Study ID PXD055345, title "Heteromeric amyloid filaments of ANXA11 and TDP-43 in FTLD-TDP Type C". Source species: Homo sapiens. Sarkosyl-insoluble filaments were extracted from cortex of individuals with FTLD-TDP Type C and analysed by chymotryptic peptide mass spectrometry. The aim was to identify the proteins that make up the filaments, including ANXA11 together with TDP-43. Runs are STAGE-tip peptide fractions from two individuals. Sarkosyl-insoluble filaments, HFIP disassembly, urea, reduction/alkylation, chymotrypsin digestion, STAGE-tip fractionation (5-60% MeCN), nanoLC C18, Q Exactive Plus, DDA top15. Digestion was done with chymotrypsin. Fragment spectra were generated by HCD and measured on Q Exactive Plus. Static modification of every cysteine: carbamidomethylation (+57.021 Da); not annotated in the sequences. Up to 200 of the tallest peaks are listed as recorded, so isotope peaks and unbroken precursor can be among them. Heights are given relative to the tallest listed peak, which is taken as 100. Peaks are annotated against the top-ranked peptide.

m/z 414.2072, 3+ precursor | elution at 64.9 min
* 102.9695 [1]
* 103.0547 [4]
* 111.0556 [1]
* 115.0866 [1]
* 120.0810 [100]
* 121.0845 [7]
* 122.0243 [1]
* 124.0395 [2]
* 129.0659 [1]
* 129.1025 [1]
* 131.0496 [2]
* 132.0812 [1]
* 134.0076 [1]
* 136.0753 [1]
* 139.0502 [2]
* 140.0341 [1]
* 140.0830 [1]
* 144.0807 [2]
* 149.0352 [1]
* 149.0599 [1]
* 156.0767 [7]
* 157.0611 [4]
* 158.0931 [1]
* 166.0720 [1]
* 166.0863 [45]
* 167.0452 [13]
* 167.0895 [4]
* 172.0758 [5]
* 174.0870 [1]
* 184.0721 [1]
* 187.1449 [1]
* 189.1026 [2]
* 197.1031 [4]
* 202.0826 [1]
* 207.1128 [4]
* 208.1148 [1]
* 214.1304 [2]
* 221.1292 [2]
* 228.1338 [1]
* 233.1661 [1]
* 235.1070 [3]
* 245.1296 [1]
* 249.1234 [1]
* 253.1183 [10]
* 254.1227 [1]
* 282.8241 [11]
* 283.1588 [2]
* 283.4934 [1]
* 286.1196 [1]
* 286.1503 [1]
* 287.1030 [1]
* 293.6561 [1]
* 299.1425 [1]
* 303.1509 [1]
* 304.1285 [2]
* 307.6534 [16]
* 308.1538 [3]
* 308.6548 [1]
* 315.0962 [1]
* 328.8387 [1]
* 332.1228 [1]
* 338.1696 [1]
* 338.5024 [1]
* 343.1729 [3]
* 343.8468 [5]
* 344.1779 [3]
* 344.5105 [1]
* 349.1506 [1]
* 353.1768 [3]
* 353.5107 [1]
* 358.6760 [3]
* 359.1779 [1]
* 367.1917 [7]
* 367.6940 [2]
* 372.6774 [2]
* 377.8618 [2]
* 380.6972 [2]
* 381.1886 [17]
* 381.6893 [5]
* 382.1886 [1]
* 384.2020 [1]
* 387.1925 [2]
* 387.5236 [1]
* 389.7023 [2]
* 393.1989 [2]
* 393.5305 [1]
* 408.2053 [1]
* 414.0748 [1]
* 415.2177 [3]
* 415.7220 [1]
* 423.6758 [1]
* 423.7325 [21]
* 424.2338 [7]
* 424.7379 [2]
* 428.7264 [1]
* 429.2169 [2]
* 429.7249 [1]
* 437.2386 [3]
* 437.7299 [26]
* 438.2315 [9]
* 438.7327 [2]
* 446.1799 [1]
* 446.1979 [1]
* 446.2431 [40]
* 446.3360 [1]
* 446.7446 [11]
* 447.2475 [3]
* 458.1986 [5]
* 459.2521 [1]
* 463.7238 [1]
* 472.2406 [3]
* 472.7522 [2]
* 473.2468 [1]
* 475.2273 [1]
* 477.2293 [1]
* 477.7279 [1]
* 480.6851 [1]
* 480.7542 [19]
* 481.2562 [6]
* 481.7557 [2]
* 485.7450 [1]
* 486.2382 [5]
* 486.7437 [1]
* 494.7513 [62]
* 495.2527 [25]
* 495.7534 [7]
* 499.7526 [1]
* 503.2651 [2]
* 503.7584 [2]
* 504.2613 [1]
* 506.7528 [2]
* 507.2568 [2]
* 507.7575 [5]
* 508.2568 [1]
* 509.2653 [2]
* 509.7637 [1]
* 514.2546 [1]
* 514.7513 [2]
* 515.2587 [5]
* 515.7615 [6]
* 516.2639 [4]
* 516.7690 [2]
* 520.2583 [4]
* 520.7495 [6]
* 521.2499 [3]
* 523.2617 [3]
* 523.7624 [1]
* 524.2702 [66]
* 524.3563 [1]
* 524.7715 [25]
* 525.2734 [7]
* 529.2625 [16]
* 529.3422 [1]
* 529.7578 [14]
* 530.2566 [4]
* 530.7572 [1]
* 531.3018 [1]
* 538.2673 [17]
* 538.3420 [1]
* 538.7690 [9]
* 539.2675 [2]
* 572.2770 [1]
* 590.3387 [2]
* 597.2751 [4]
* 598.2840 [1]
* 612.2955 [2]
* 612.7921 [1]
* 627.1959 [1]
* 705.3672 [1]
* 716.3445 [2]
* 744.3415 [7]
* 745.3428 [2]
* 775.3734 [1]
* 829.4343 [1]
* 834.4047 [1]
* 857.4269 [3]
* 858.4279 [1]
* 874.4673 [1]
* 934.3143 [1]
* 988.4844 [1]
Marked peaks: 166.09 y1 +F; 253.12 y2 +S; 214.13 b2 +GR; 343.17 b3 +E; 458.20 b4 +D; 307.65 b5^2+ +R; 381.19 b6^2+ +F; 437.73 b7^2+ +L; 494.75 b8^2+ +N; 538.27 b9^2+ +S; 235.11 y2-H2O; 349.15 y3-H2O; 197.10 b2-NH3; 597.28 b5-NH3; 299.14 b5-NH3^2+; 744.34 b6-NH3; 372.68 b6-NH3^2+; 857.43 b7-NH3; 428.73 b7-H2O^2+; 429.22 b7-NH3^2+; 485.75 b8-H2O^2+; 486.24 b8-NH3^2+; 529.26 b9-H2O^2+; 529.76 b9-NH3^2+; 408.21 p-H2O^3+; 174.09 int(NS-CO); 184.07 int(NS-H2O); 202.08 int(NS); 228.13 int(LN); 286.15 int(RE); 531.30 int(RFLN); 120.08 imm F; 121.08 imm F isotope; 167.09 y1 isotope; 254.12 y2 isotope; 308.15 b5^2+ isotope; 308.65 b5^2+ 2nd isotope; 381.69 b6^2+ isotope; 382.19 b6^2+ 2nd isotope; 438.23 b7^2+ isotope; 438.73 b7^2+ 2nd isotope; 486.74 b8-NH3^2+ isotope; 495.25 b8^2+ isotope; 495.75 b8^2+ 2nd isotope; 530.26 b9-NH3^2+ isotope; 530.76 b9-NH3^2+ 2nd isotope; 538.77 b9^2+ isotope; 539.27 b9^2+ 2nd isotope; 598.28 b5-NH3 isotope; 745.34 b6-NH3 isotope; 858.43 b7-NH3 isotope
Candidate sequences:
1. GREDRFLNSF, very high
Modifications: none | Chemical formula: C54H81N17O17 | Mass error: +0.1 ppm | Bonds covered: 8 of 9 | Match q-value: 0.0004 | Source protein: NADH dehydrogenase [ubiquinone] 1 alpha subcomplex subunit 9, mitochondrial (NDUFA9, Q16795) | Position in protein: 208-217 | Observed mass: 1239.600 Da | Order taken from the database: G1-R2